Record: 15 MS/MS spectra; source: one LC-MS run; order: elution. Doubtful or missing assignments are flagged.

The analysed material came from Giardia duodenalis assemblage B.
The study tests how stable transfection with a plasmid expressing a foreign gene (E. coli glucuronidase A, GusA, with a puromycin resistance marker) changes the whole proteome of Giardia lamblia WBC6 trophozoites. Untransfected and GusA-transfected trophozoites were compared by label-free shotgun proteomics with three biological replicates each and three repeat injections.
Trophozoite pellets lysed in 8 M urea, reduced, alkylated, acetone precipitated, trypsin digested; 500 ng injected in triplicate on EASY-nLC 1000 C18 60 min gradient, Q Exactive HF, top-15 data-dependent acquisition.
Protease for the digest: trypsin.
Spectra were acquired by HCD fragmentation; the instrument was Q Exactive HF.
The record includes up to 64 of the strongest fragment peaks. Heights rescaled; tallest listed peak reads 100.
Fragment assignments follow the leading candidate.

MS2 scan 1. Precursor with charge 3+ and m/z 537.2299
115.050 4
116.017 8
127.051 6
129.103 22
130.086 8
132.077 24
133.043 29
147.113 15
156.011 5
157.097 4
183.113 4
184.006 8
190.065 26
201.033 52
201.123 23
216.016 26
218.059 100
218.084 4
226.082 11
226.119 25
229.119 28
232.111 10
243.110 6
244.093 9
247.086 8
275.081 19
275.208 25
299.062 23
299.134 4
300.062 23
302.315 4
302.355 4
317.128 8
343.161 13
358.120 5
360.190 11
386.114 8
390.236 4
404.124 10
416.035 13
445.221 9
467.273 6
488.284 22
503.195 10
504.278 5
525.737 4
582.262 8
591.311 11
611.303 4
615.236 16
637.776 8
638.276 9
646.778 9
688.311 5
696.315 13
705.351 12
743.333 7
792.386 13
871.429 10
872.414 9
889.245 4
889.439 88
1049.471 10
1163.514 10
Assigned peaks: 218.059 [b2], 889.439 [y8], 133.043 [Imm-C(cam)], 229.119 [int. VE], 190.065 [a2], 275.208 [y2], 201.123 [int. VE-CO], 129.103 [y1-H2O], 275.081 [int. NC[Carbamidomethyl]], 615.236 [int. PSNSND], 147.113 [y1], 792.386 [y7], 696.315 [y12^2+], 343.161 [int. VEN], 705.351 [y6], 591.311 [y5], 226.082 [int. EN-H2O], 1049.471 [y9], 871.429 [y8-H2O], 503.195 [int. C[Carbamidomethyl]VEN], 1163.514 [y10], 404.124 [int. ENC[Carbamidomethyl]], 872.414 [y8-NH3], 244.093 [int. EN], 638.276 [y11-H2O^2+ isotope], 646.778 [y11^2+], 445.221 [y8^2+], 130.086 [y1-NH3], 582.262 [y10^2+], 386.114 [int. ENC[Carbamidomethyl]-H2O], 637.776 [y11-H2O^2+], 247.086 [int. NC[Carbamidomethyl]-CO], 317.128 [b3], 504.278 [y4], 299.134 [int. PSN], 390.236 [y3]
Peptide matches: {"GC[Carbamidomethyl]VENC[Carbamidomethyl]PSNSNDKK with an M+1 precursor": "99%"}
Mods: carbamidomethylation on C2 and carbamidomethylation on C6
Cleavages seen: 12 of 13
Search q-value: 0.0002
Precursor neutral mass: 1608.668 Da (M+1 peak)

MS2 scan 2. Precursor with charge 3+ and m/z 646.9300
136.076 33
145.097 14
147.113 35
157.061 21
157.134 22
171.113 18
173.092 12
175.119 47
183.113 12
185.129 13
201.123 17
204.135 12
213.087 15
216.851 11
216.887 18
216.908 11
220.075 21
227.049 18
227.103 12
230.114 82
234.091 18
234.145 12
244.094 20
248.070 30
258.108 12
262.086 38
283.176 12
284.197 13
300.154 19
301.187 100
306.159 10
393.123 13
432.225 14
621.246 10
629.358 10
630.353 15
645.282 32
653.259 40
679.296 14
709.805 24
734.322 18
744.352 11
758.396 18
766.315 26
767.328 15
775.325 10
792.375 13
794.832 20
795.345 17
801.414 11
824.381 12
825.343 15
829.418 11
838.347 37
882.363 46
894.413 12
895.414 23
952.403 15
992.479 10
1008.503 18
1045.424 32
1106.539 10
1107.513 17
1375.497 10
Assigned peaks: 301.187 [y3], 262.086 [b2], 838.347 [y15^2+], 147.113 [y1], 766.315 [y13^2+], 794.832 [y14^2+], 234.091 [a2], 952.403 [y8], 679.296 [y6], 432.225 [y4], 792.375 [y7], 283.176 [y3-H2O], 204.135 [y2]
Peptide matches: {"TC[Carbamidomethyl]SGPEESHC[Carbamidomethyl]LSC[Carbamidomethyl]MPGK with an M+2 precursor": "99%"}
Mods: carbamidomethylation on C2, carbamidomethylation on C10 and carbamidomethylation on C13
Cleavages seen: 10 of 16
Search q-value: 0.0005
Precursor neutral mass: 1937.768 Da (M+2 peak)

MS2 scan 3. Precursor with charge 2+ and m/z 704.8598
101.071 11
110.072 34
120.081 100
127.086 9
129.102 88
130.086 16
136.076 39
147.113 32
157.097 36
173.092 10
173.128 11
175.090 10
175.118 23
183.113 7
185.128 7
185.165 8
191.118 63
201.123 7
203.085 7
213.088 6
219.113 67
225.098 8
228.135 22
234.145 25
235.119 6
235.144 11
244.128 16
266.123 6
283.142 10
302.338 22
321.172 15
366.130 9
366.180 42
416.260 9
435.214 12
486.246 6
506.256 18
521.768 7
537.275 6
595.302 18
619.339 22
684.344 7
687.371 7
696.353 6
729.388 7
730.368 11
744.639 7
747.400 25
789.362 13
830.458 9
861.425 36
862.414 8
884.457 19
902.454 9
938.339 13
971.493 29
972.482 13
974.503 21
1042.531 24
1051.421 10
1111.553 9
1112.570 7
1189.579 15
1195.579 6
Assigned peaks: 120.081 [Imm-F], 129.102 [y1-H2O], 219.113 [b2], 191.118 [a2], 366.180 [b3], 110.072 [Imm-H], 147.113 [y1], 971.493 [y9], 234.145 [y2], 747.400 [y7], 1042.531 [y10], 619.339 [y6], 884.457 [y8], 595.302 [y11^2+], 506.256 [y5], 130.086 [y1-NH3], 321.172 [y3], 1189.579 [y11], 789.362 [b7], 435.214 [y4], 101.071 [Imm-Q], 730.368 [y7-NH3], 902.454 [b8], 225.098 [int. SH], 729.388 [y7-H2O], 185.128 [int. LA], 521.768 [y10^2+], 266.123 [int. HQ], 486.246 [y9^2+]
Peptide matches: {"AFFASHQLANSSK with an M+1 precursor": "99%"}
Mods: none
Cleavages seen: 11 of 12
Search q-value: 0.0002
Precursor neutral mass: 1407.705 Da (M+1 peak)

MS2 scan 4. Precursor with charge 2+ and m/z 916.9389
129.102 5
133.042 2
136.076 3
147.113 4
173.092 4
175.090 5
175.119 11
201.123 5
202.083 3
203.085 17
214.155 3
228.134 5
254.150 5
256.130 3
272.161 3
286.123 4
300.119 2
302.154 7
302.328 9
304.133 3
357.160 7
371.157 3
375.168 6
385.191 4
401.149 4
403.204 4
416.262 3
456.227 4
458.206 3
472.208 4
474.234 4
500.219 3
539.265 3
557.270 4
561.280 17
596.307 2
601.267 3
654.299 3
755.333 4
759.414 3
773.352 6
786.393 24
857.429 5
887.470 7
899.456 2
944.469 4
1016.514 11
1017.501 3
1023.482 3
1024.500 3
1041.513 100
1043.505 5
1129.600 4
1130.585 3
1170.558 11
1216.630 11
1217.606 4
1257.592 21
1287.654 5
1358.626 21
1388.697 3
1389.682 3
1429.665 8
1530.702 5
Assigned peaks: 1041.513 [y10], 786.393 [y7], 1358.626 [y13], 1257.592 [y12], 203.085 [b2], 561.280 [y5], 1170.558 [y11], 175.119 [y1], 1429.665 [y14], 302.154 [b3], 773.352 [b8-H2O], 857.429 [y8], 254.150 [int. AVT-H2O], 1530.702 [y15], 175.090 [a2], 201.123 [int. VT], 385.191 [b4-H2O], 456.227 [b5-H2O], 173.092 [int. TA], 474.234 [b5], 557.270 [b6-H2O], 944.469 [y9], 403.204 [b4], 256.130 [int. PSA], 1024.500 [y10-NH3], 272.161 [int. AVT]
Peptide matches: {"MAVTATSEPSAPQPSAMR with an M+1 precursor": "99%"}
Mods: none
Cleavages seen: 12 of 17
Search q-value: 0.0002
Precursor neutral mass: 1831.863 Da (M+1 peak)

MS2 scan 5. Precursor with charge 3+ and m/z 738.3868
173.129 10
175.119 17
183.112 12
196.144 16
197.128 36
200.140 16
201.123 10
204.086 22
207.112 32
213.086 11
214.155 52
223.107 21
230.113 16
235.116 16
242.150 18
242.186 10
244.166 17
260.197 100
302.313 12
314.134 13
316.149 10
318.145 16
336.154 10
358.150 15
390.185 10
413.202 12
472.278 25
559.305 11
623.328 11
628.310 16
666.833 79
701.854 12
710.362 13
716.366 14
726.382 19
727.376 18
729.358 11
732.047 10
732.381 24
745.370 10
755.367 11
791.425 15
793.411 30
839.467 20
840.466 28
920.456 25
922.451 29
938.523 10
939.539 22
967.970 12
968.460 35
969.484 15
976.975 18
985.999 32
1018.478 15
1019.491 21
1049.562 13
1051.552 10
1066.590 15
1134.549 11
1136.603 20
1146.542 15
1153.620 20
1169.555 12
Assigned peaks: 260.197 [y2], 666.833 [y12^2+], 214.155 [a2], 968.460 [b18-NH3^2+], 985.999 [y18^2+], 793.411 [y7], 922.451 [y8], 472.278 [y4], 732.381 [parent-NH3^3+], 1136.603 [b11-NH3], 1153.620 [b11], 976.975 [b18^2+], 242.150 [b2], 1146.542 [y10], 1066.590 [b10], 1049.562 [b10-NH3], 710.362 [b13^2+], 967.970 [b18-H2O^2+], 413.202 [int. SPDL], 701.854 [b13-NH3^2+], 183.112 [int. LS-H2O], 559.305 [y5], 213.086 [int. PD], 242.186 [y2-H2O], 732.047 [parent-H2O^3+], 745.370 [b14-NH3^2+], 173.129 [int. LS-CO], 201.123 [int. LS]
Peptide matches: {"QLSALRPNSVSHESFSPDLK with an M+1 precursor": "90%"}
Mods: none
Cleavages seen: 9 of 19
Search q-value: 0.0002
Precursor neutral mass: 2212.139 Da (M+1 peak)

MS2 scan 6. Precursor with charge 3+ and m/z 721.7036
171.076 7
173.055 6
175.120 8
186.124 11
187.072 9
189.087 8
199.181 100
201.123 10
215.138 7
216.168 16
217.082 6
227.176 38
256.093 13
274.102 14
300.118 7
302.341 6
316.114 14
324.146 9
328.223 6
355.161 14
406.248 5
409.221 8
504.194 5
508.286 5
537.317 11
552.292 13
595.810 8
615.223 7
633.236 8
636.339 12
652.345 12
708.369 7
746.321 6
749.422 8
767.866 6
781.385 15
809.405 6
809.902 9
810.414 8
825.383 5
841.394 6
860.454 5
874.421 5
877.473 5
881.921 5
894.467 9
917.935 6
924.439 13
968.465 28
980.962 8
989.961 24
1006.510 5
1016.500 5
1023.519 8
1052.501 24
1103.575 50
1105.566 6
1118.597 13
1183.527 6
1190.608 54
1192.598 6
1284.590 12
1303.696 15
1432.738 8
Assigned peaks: 199.181 [a2], 1190.608 [y10], 1103.575 [y9], 227.176 [b2], 968.465 [y17^2+], 781.385 [y13^2+], 1303.696 [y11], 355.161 [int. PEQ], 274.102 [int. SEG], 316.114 [int. EGE], 256.093 [int. SEG-H2O], 552.292 [y9^2+], 636.339 [y5], 652.345 [y11^2+], 201.123 [int. IS], 809.902 [y14^2+], 187.072 [int. EG], 749.422 [y6], 595.810 [y10^2+], 189.087 [int. TS], 1432.738 [y12], 215.138 [int. IT], 171.076 [int. TS-H2O], 708.369 [y12-NH3^2+], 841.394 [b8-H2O], 917.935 [y16^2+], 217.082 [int. SE], 328.223 [b3], 1006.510 [y8], 1016.500 [y18-NH3^2+], 860.454 [y7-NH3], 406.248 [y3], 877.473 [y7], 874.421 [y15^2+]
Peptide matches: {"LITSEGEEISPEQLTEMKK with an M+1 precursor": "99%"}
Mods: none
Cleavages seen: 14 of 18
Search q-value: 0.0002
Precursor neutral mass: 2162.089 Da (M+1 peak)

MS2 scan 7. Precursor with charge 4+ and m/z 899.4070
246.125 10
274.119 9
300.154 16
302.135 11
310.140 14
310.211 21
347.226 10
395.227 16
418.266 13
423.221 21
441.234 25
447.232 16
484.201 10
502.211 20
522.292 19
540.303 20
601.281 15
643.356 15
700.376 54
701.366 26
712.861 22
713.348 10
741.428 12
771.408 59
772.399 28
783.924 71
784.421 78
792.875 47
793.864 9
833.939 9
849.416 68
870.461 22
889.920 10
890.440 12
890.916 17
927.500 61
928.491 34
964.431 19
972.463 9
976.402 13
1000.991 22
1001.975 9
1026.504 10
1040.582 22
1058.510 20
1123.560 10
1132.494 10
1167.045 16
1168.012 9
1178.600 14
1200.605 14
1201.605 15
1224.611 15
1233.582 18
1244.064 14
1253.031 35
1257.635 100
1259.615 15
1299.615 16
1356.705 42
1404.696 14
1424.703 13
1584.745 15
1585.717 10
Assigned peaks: 849.416 [y16^2+], 792.875 [y15^2+], 1000.991 [y19^2+], 712.861 [y14^2+], 1058.510 [y20^2+], 502.211 [b5], 300.154 [b3], 1167.045 [y22^2+], 1224.611 [y12], 601.281 [b6], 1584.745 [y15], 1244.064 [y24-H2O^2+], 976.402 [b9], 418.266 [y4], 1424.703 [y14], 741.428 [y7], 890.440 [y17-NH3^2+], 302.135 [int. VSD], 484.201 [b5-H2O], 347.226 [y3]
Peptide matches: {"AEVSDVTNC[Carbamidomethyl]LGDGC[Carbamidomethyl]DGFVLC[Carbamidomethyl]AETSTGHHSVATVK with an M+1 precursor": "90%"}
Mods: carbamidomethylation on C9, carbamidomethylation on C14 and carbamidomethylation on C20
Cleavages seen: 14 of 33
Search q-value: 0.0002
Precursor neutral mass: 3593.599 Da (M+1 peak)

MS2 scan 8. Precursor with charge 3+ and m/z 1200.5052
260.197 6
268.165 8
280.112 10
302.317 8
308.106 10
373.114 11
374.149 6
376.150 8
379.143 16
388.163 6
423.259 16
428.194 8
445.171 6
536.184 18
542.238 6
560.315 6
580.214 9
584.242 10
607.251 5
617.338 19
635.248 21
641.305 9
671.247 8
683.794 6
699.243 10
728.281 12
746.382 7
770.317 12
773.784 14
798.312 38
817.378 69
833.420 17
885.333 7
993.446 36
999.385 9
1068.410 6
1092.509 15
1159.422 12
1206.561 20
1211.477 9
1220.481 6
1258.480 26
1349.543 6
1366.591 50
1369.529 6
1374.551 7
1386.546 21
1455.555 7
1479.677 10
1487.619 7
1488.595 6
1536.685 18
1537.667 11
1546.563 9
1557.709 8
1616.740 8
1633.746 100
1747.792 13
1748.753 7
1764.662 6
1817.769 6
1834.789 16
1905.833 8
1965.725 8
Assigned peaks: 1633.746 [y14], 817.378 [y14^2+], 1366.591 [y11], 798.312 [b6], 993.446 [y8], 1258.480 [b10], 635.248 [int. PDC[Carbamidomethyl]YV], 1386.546 [b11], 1206.561 [y10], 617.338 [y5], 1536.685 [y13], 536.184 [b4], 833.420 [y7], 1834.789 [y16], 423.259 [y3], 379.143 [int. C[Carbamidomethyl]FA], 1092.509 [y9], 1747.792 [y15], 1159.422 [b9], 770.317 [a6], 373.114 [int. PDC[Carbamidomethyl]], 1479.677 [y12], 280.112 [int. C[Carbamidomethyl]F-CO], 308.106 [int. C[Carbamidomethyl]F], 699.243 [b5], 641.305 [int. PGIC[Carbamidomethyl]NV], 999.385 [b8], 1546.563 [b12], 1616.740 [y14-NH3], 671.247 [a5], 428.194 [int. PGIC[Carbamidomethyl]], 376.150 [b3], 1905.833 [y17], 1965.725 [b16], 268.165 [int. PGI], 746.382 [y6], 885.333 [b7], 1349.543 [y11-NH3], 560.315 [y4], 1369.529 [b11-NH3], 388.163 [int. C[Carbamidomethyl]VQ], 1764.662 [b14], 542.238 [int. PGIC[Carbamidomethyl]N], 1817.769 [y16-NH3], 260.197 [y2], 374.149 [int. NC[Carbamidomethyl]V], 683.794 [y11^2+]
Peptide matches: {"YPDC[Carbamidomethyl]YVSNC[Carbamidomethyl]VQC[Carbamidomethyl]FASNPGIC[Carbamidomethyl]NVC[Carbamidomethyl]SEGHYLK with an M+1 precursor": "85%", "PYDC[Carbamidomethyl]YVSNC[Carbamidomethyl]VQC[Carbamidomethyl]FASNPGIC[Carbamidomethyl]NVC[Carbamidomethyl]SEGHYLK with an M+1 precursor": "10%"}
Mods: carbamidomethylation on C4, carbamidomethylation on C9, carbamidomethylation on C12, carbamidomethylation on C20 and carbamidomethylation on C23
Cleavages seen: 26 of 29
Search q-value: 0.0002
Precursor neutral mass: 3598.494 Da (M+1 peak)

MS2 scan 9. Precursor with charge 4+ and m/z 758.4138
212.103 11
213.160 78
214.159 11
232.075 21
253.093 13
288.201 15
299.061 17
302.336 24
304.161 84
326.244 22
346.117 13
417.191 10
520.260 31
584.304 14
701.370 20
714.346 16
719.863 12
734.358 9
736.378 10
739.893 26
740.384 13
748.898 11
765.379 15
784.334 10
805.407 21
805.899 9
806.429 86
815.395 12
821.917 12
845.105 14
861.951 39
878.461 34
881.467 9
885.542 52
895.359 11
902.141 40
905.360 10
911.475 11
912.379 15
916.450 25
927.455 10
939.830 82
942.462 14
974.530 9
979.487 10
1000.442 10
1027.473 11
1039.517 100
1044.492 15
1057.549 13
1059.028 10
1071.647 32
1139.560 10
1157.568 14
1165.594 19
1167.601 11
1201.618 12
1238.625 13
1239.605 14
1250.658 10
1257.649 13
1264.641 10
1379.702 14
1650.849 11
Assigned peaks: 1039.517 [y9], 806.429 [y22^3+], 304.161 [y2], 939.830 [y26^3+], 213.160 [b2], 902.141 [y25^3+], 878.461 [y24^3+], 520.260 [y9^2+], 326.244 [b3], 805.407 [y7], 584.304 [b11^2+], 942.462 [y8], 1257.649 [y23-H2O^2+], 1167.601 [b11]
Peptide matches: {"VILATDPDADRIAVAELVKPHATTLDER with an M+1 precursor": "90%"}
Mods: none
Cleavages seen: 9 of 27
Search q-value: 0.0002
Precursor neutral mass: 3029.626 Da (M+1 peak)

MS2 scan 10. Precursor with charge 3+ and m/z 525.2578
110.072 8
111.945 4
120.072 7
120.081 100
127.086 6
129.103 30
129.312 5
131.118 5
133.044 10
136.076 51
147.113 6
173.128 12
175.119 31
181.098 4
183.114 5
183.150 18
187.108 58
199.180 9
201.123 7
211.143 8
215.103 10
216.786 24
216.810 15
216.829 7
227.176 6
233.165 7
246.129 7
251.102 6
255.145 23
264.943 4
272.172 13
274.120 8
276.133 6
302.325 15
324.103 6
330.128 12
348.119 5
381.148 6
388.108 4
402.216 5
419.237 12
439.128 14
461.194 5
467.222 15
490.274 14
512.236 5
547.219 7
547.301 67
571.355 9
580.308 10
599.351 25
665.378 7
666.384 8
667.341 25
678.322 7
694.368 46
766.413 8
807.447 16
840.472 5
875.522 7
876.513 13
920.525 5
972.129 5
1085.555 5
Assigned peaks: 120.081 [Imm-F], 547.301 [y5], 187.108 [a2], 136.076 [Imm-Y], 694.368 [y6], 175.119 [y1], 255.145 [y2-NH3], 807.447 [y7], 439.128 [int. DYC[Carbamidomethyl]], 490.274 [y4], 272.172 [y2], 330.128 [b3], 419.237 [y3], 215.103 [b2], 133.044 [Imm-C(cam)], 199.180 [int. LL-CO], 274.120 [int. C[Carbamidomethyl]L], 246.129 [int. C[Carbamidomethyl]L-CO], 324.103 [int. YC[Carbamidomethyl]], 276.133 [int. FGA], 227.176 [int. LL], 402.216 [y3-NH3], 920.525 [y8]
Peptide matches: {"DVDYC[Carbamidomethyl]LLFGAFPR with an M+1 precursor": "99%"}
Mods: carbamidomethylation on C5
Cleavages seen: 10 of 12
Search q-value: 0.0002
Precursor neutral mass: 1572.752 Da (M+1 peak)

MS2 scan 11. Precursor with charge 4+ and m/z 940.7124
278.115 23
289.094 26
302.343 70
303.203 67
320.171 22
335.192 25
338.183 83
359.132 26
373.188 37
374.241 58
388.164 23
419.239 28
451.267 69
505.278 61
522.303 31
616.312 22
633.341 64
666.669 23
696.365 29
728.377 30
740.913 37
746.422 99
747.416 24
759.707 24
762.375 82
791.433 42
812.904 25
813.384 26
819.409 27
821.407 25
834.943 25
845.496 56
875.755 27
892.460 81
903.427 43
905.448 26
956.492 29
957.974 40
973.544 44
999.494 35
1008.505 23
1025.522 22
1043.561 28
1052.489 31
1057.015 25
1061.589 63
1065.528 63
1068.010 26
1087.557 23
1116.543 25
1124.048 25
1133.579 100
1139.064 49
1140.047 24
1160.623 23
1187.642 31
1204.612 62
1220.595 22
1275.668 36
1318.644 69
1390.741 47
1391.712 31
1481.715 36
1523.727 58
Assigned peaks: 1133.579 [y10], 746.422 [y7], 338.183 [b3], 892.460 [b17^2+], 451.267 [b4], 1318.644 [y12], 303.203 [y3], 633.341 [y6], 1065.528 [b20^2+], 1204.612 [y11], 505.278 [y5], 374.241 [y4], 845.496 [y8], 1139.064 [b21^2+], 973.544 [y9], 791.433 [b8-H2O], 957.974 [b18^2+], 740.913 [b14^2+], 373.188 [int. LQM], 1481.715 [y13], 999.494 [b19-H2O^2+], 522.303 [b5], 696.365 [b7], 1043.561 [b10], 875.755 [b24^3+], 289.094 [int. C[Carbamidomethyl]Q], 1116.543 [y10-NH3], 1057.015 [b20-NH3^2+], 834.943 [b16^2+], 759.707 [b21^3+], 278.115 [int. YN], 388.164 [int. C[Carbamidomethyl]QV], 1008.505 [b19^2+], 1220.595 [b22^2+], 320.171 [b3-H2O], 616.312 [y6-NH3]
Peptide matches: {"LSHIASSIPHPNILGMDMTNFYNAC[Carbamidomethyl]QVLQMAGVK with an M+2 precursor": "98%"}
Mods: carbamidomethylation on C25
Cleavages seen: 22 of 33
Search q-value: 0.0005
Precursor neutral mass: 3758.820 Da (M+2 peak)

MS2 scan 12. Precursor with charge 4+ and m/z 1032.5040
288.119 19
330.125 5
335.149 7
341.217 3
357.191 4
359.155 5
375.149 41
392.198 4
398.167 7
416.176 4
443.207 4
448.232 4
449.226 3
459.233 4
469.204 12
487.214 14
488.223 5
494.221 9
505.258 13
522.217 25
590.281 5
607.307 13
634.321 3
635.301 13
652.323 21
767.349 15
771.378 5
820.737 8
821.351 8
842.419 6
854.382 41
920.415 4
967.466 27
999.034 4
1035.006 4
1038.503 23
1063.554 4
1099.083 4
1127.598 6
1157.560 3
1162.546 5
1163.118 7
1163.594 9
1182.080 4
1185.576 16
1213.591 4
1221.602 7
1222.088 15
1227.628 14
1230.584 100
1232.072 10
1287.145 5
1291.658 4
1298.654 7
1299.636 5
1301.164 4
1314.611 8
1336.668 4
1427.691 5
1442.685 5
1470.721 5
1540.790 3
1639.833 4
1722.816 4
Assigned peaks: 854.382 [y7], 967.466 [y8], 1038.503 [y9], 652.323 [y5], 288.119 [b3], 1185.576 [y10], 767.349 [y6], 487.214 [b6], 635.301 [y5-NH3], 505.258 [y4], 469.204 [b6-H2O], 1314.611 [y11], 335.149 [y2], 398.167 [b5-H2O], 488.223 [y4-NH3], 359.155 [b4], 448.232 [y3], 416.176 [b5]
Peptide matches: {"TDAAGAPLPALTHC[Carbamidomethyl]DLRPAN[Deamidated]VLLDEAGAEFAISDFGLC[Carbamidomethyl]R with an M+1 precursor": "50%", "TDAAGAPLPALTHC[Carbamidomethyl]DLRPANVLLDEAGAEFAISDFGLC[Carbamidomethyl]R with an M+2 precursor": "40%"}
Precursor neutral mass: 4125.987 Da (M+1 peak)

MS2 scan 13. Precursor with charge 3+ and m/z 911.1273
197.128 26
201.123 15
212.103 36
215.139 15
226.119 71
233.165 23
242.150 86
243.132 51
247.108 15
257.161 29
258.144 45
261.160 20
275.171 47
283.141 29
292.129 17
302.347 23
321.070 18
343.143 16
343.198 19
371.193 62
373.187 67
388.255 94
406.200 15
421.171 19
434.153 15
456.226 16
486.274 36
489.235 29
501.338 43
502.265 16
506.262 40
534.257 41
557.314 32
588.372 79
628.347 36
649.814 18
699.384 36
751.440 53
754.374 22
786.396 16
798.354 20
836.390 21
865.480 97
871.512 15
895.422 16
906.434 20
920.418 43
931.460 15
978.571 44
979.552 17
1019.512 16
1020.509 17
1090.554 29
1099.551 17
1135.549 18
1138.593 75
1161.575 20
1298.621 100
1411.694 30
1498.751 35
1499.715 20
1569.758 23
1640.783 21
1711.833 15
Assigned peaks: 1298.621 [y10], 865.480 [y7], 388.255 [y3], 242.150 [b3], 588.372 [y5], 1138.593 [y9], 226.119 [int. PQ], 373.187 [int. PQF], 371.193 [b4], 751.440 [y6], 243.132 [int. LE], 275.171 [y2], 258.144 [y2-NH3], 978.571 [y8], 501.338 [y4], 534.257 [b5], 506.262 [a5], 486.274 [int. PQFL], 628.347 [int. PQFLAA], 1498.751 [y12], 1411.694 [y11], 257.161 [y2-H2O], 1090.554 [b10], 233.165 [int. FL-CO], 1569.758 [y13], 1640.783 [y14], 261.160 [int. FL], 906.434 [b8], 1161.575 [b11], 343.198 [a4], 649.814 [y10^2+], 321.070 [int. C[Carbamidomethyl]C[Carbamidomethyl]], 1020.509 [b9 isotope], 1019.512 [b9], 406.200 [int. LEY], 1711.833 [y15], 434.153 [int. LC[Carbamidomethyl]C[Carbamidomethyl]], 215.139 [int. LE-CO], 201.123 [int. SL]
Peptide matches: {"GALEYPQFLAAASLC[Carbamidomethyl]C[Carbamidomethyl]LNYSILQK with an M+1 precursor": "99%"}
Mods: carbamidomethylation on C15 and carbamidomethylation on C16
Cleavages seen: 18 of 23
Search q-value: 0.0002
Precursor neutral mass: 2730.360 Da (M+1 peak)

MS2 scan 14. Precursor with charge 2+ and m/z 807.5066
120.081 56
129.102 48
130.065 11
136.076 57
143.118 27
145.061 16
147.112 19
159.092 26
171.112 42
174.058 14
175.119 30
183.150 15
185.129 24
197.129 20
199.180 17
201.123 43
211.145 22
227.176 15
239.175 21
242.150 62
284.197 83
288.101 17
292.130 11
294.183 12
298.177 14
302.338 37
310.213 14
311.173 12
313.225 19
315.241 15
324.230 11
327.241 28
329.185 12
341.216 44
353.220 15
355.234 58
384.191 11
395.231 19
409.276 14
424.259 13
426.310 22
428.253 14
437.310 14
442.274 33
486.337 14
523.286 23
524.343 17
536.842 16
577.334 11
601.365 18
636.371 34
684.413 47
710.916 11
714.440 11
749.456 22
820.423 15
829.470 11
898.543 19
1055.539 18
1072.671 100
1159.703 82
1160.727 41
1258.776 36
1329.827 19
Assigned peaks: 1072.671 [y9], 284.197 [b3], 1159.703 [y10], 242.150 [int. GIA], 355.234 [b4], 120.081 [Imm-F], 129.102 [y1-H2O], 341.216 [int. GIAV], 171.112 [b2], 1258.776 [y11], 636.371 [y5], 327.241 [a4], 143.118 [a2], 523.286 [y4], 749.456 [y6], 395.231 [y3], 147.112 [y1], 536.842 [y9^2+], 298.177 [int. SPL], 437.310 [int. PLII], 294.183 [y2], 324.230 [int. PLI]
Peptide matches: {"LGIAVSPLIILQTFK with an M+1 precursor": "99%"}
Mods: none
Cleavages seen: 11 of 14
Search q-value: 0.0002
Precursor neutral mass: 1612.999 Da (M+1 peak)

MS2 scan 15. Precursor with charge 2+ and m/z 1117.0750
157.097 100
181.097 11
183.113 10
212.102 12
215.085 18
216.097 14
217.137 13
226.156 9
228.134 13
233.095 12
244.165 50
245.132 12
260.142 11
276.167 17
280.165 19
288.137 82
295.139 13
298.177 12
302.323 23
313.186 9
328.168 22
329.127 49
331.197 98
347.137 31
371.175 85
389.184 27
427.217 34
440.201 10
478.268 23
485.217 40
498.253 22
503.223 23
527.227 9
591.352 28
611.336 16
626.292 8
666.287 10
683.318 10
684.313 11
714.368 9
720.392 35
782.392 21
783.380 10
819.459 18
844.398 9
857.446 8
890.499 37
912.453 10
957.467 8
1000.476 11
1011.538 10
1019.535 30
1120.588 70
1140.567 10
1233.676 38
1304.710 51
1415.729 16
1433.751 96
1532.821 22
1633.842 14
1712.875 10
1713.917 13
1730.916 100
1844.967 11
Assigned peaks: 1730.916 [y16], 157.097 [b1], 331.197 [y3], 1433.751 [y13], 371.175 [b3-H2O], 288.137 [b2], 1120.588 [y10], 1304.710 [y12], 244.165 [y2], 329.127 [int. MTN-H2O], 485.217 [b4-H2O], 1233.676 [y11], 890.499 [y8], 720.392 [y6], 427.217 [int. PTVE], 347.137 [int. MTN], 1019.535 [y9], 591.352 [y5], 389.184 [b3], 503.223 [b4], 478.268 [y4], 498.253 [int. PTVEA], 1532.821 [y14], 782.392 [b7-H2O], 280.165 [int. PTV-H2O], 819.459 [y7], 215.085 [int. MT-H2O], 611.336 [int. PTVEAL], 1415.729 [y13-H2O], 216.097 [int. TN], 233.095 [int. MT], 212.102 [int. NP], 298.177 [int. PTV], 1000.476 [b9], 260.142 [a2], 1844.967 [y17], 683.318 [b6-H2O], 313.186 [y3-H2O], 226.156 [y2-H2O], 857.446 [y16-NH3^2+]
Peptide matches: {"[Carbamyl]-IMTNPTVEALTEAVELFSPK": "90%"}
Mods: carbamylation on the N-terminus
Cleavages seen: 17 of 19
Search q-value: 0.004
Precursor neutral mass: 2232.135 Da